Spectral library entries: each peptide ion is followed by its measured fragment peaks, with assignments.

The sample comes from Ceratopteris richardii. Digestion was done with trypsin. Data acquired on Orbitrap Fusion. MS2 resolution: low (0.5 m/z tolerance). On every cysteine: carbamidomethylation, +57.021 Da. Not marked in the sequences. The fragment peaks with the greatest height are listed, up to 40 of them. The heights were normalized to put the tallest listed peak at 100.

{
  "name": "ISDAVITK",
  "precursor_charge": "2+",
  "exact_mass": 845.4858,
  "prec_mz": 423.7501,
  "x": [173.10, 199.17, 200.20, 201.21, 343.23, 361.19, 391.58, 394.69, 397.04, 397.95, 402.34, 403.30, 405.18, 406.25, 407.07, 409.07, 411.29, 412.08, 414.74, 415.64, 416.98, 417.80, 460.33, 461.35, 465.34, 507.74, 513.92, 516.30, 528.42, 531.29, 534.88, 618.33, 645.43, 646.33, 647.29, 648.33, 700.31, 715.40, 733.41, 734.38],
  "rel": [9, 8, 6, 23, 5, 6, 21, 6, 5, 5, 7, 7, 19, 41, 4, 11, 14, 4, 75, 7, 19, 11, 7, 5, 9, 4, 7, 5, 5, 12, 9, 11, 6, 100, 60, 8, 7, 5, 61, 27],
  "ion": ["a2", "", "", "b2", "y3-H2O", "y3", "", "", "", "", "", "", "", "", "", "", "", "", "prec-H2O++", "", "", "", "y4", "", "", "", "", "", "", "y5", "", "", "", "y6", "", "", "b7", "y7-H2O", "y7", "y7 iso1"]
}
Est. probability: 99%

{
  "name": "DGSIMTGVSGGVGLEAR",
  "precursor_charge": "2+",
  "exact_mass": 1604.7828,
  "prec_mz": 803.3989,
  "x": [375.21, 488.31, 504.25, 545.32, 546.33, 587.27, 605.27, 636.01, 644.33, 673.89, 701.35, 725.31, 743.38, 758.38, 759.36, 761.36, 762.33, 785.50, 794.52, 830.33, 845.42, 846.44, 848.38, 887.28, 905.36, 944.53, 962.39, 1001.61, 1002.56, 1043.56, 1061.46, 1062.42, 1102.61, 1103.55, 1118.52, 1231.63, 1233.63, 1234.67, 1241.69, 1360.64],
  "rel": [10, 9, 6, 38, 7, 13, 9, 6, 13, 6, 20, 7, 25, 42, 14, 31, 9, 13, 27, 16, 100, 26, 11, 7, 5, 17, 6, 50, 17, 11, 25, 9, 44, 16, 7, 12, 28, 14, 6, 7],
  "ion": ["y3", "y4", "b5", "y5", "y5 iso1", "b6-H2O", "b6", "", "b7-H2O or y6", "y14++", "y7", "", "b8-H2O", "y8", "y8 iso1", "b8", "b8 iso1", "", "prec-H2O++", "b9-H2O", "y9", "y9 iso1", "b9", "b10-H2O", "b10", "y10", "b11", "y11", "y11 iso1", "b12-H2O", "b12", "b12 iso1", "y12", "y12 iso1", "b13", "b14", "y13", "y13 iso1", "", "b15"]
}
Est. probability: 99%

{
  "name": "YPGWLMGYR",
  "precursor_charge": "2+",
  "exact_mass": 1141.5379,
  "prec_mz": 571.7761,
  "x": [346.10, 395.22, 439.36, 440.86, 455.20, 490.38, 491.23, 504.31, 526.19, 534.69, 536.27, 541.49, 544.36, 545.41, 548.98, 549.95, 550.90, 553.16, 554.16, 555.58, 557.64, 559.09, 560.09, 561.11, 562.32, 563.20, 564.62, 565.69, 617.45, 639.48, 647.17, 648.03, 687.40, 743.42, 763.21, 765.51, 856.29, 857.54, 882.41, 883.33],
  "rel": [10, 12, 10, 12, 13, 100, 12, 15, 21, 10, 16, 9, 11, 19, 14, 9, 13, 53, 52, 35, 33, 32, 25, 13, 35, 53, 13, 13, 9, 39, 11, 14, 17, 15, 11, 27, 12, 15, 27, 13],
  "ion": ["", "y3", "", "", "", "y8++", "", "b4", "y4", "", "", "", "", "", "", "", "", "", "", "", "", "", "", "", "", "prec-H2O++", "", "", "b5", "y5", "", "", "", "", "", "", "", "", "y7", "y7 iso1"]
}
Est. probability: 99%